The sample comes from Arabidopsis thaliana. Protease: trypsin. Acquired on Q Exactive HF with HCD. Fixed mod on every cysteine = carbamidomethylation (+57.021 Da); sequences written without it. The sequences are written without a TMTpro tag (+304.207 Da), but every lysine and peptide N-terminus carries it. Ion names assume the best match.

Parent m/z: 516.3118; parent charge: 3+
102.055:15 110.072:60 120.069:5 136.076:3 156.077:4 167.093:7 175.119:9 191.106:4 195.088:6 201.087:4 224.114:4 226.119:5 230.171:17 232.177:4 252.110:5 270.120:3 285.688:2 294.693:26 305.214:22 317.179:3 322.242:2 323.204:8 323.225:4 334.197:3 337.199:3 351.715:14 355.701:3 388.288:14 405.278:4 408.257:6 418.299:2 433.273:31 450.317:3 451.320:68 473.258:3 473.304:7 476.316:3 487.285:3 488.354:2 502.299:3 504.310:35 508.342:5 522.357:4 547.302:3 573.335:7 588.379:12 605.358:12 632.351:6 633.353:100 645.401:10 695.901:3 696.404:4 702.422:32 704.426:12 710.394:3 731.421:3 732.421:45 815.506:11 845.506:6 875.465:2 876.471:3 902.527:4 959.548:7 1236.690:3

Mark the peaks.
102.06 is imm E | 110.07 is imm H | 167.09 is int. GH-CO | 195.09 is int. GH | 201.09 is int. AE | 252.11 is int. GGH | 294.69 is y2^2 | 305.21 is intact tag | 323.20 is y3^2 | 351.72 is y4^2 | 405.28 is a1 | 408.26 is y5^2 | 433.27 is b1 | 451.32 is y1 | 476.32 is a2 | 487.29 is b2-NH3 | 504.31 is b2 | 588.38 is y2 | 605.36 is a3 | 633.35 is b3 | 645.40 is y3 | 702.42 is y4 | 704.43 is a4 | 732.42 is b4 | 815.51 is y5 | 845.51 is b5 | 902.53 is b6 | 959.55 is b7

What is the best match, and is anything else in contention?
QAEVIGGHK
Confidence: 0.99
Alternative assignments: none found

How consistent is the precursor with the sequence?
That is an error of +0.7 ppm, since the calculated m/z is 516.3114.

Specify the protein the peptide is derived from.
Thioredoxin-like 3-2, chloroplastic (WCRKC2, Q8VZT6), residues 166 to 174 (shared; other genes: 1).